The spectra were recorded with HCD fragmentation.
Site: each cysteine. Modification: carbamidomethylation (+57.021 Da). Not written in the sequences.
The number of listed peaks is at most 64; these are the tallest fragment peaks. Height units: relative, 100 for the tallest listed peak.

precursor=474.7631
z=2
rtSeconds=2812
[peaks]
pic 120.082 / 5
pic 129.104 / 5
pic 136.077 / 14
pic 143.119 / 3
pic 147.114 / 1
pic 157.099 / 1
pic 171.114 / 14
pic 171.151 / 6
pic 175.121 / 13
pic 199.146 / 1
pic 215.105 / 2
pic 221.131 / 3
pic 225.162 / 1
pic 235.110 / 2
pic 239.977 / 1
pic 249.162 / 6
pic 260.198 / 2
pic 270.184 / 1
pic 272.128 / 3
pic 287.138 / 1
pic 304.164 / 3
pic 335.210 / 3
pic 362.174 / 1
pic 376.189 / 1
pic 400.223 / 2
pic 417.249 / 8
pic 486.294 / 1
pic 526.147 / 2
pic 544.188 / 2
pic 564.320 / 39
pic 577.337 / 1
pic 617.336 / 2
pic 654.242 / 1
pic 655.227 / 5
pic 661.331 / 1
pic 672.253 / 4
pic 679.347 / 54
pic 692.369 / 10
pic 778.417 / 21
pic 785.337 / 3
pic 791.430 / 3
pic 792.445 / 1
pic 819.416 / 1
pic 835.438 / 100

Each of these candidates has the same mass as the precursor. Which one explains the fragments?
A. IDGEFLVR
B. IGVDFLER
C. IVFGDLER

Candidate B: IGVDFLER.

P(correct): 99%
Assigned peaks:
175.121 → y1 +R
304.164 → y2 +E
417.249 → y3 +L
564.320 → y4 +F
679.347 → y5 +D
778.417 → y6 +V
835.438 → y7 +G
171.114 → b2 +IG
270.184 → b3 +V
287.138 → y2-NH3
400.223 → y3-NH3
661.331 → y5-H2O
143.119 → a2
129.104 → GV-CO internal
157.099 → GV internal
215.105 → VD internal
272.128 → GVD internal
362.174 → VDF internal
376.189 → DFL internal
120.082 → F immonium